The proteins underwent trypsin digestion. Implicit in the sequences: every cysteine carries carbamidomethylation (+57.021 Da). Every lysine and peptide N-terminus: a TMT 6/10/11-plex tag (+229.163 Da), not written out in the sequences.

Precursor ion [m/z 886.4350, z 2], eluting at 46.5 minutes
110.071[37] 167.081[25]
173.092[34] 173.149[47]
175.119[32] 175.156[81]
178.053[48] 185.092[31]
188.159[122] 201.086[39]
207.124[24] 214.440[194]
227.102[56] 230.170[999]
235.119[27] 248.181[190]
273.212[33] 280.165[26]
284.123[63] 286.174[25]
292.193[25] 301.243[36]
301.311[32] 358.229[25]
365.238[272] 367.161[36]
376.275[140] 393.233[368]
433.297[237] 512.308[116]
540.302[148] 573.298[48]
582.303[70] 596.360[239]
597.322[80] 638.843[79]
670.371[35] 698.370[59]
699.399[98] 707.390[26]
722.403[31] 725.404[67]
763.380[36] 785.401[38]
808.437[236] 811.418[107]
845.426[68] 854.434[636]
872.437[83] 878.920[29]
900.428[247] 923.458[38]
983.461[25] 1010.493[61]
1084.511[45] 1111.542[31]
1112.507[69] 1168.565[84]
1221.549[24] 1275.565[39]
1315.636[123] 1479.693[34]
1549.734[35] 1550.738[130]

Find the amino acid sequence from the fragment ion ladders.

The precursor sits at m/z 886.4350 with charge 2+, so the neutral mass is 1770.855 Da.

y ions in order from the C-terminus, measured from water plus a proton (19.018):
y1 376.275: +357.257 = K(+229.16)
y2 433.297: +57.022 = G
y3 596.360: +163.063 = Y
y4 725.404: +129.044 = E
y5 872.437: +147.033 = M(+15.99)
Beyond the last y ion, up to the whole peptide (MH+): 899.43 = a gap of unknown composition

Series: b; read from: N-terminus; start: a proton (1.007):
b1 393.233: +392.226 = Y with the terminal +229.16
b2 540.302: +147.069 = F
b3 597.322: +57.020 = G
b4 698.370: +101.048 = T
b5 785.401: +87.031 = S
b6 900.428: +115.027 = D

The peptide in the match is YFGTSDM[Oxidation]EYGK, at 1770.854 Da by calculation.

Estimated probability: 99%
Peak annotations:
- 376.275: y1
- 433.297: y2
- 596.360: y3
- 725.404: y4
- 872.437: y5
- 393.233: b1
- 540.302: b2
- 597.322: b3
- 698.370: b4
- 785.401: b5
- 900.428: b6
- 707.390: y4-H2O
- 808.437: y5-CH4SO
- 854.434: y5-H2O
- 1010.493: y7-CH4SO
- 1111.542: y8-CH4SO
- 1168.565: y9-CH4SO
- 1315.636: y10-CH4SO
- 983.461: b7-CH4SO
- 1112.507: b8-CH4SO
- 1275.565: b9-CH4SO
- 365.238: a1
- 512.308: a2
- 670.371: a4
- 230.170: cleaved tag